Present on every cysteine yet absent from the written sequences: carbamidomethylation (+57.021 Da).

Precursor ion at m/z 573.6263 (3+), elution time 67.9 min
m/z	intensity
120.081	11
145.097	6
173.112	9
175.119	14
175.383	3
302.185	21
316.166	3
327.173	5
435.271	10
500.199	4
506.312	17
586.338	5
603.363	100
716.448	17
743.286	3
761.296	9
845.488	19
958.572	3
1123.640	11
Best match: TASEEDQLEIPAFLR
Confidence: confident
Mods: none
Explained intensity: 90%
Backbone bonds with an ion: 7 of 14
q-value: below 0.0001
Source protein: Cell division protein FtsZ (ftsZ, Q57C84)
Protein positions: 548-562
Observed mass: 1717.857 Da
Order not fixed by the main ion series: T1-Q7, F13-L14
What each peak is:
120.081	11	imm(F)
145.097	6	a2
173.112	9	?
175.119	14	y1
175.383	3	?
302.185	21	y5 2+
316.166	3	internal PAF
327.173	5	?
435.271	10	y3
500.199	4	b5-H2O
506.312	17	y4
586.338	5	y5-NH3
603.363	100	y5
716.448	17	y6
743.286	3	b7-H2O
761.296	9	b7
845.488	19	y7
958.572	3	y8
1123.640	11	?

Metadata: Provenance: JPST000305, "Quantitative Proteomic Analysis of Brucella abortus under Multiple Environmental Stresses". Taxon: Brucella abortus. Sample conditions: strain: 104-M; material: cells. The sample was digested using trypsin. Mass spectrometer: Q Exactive.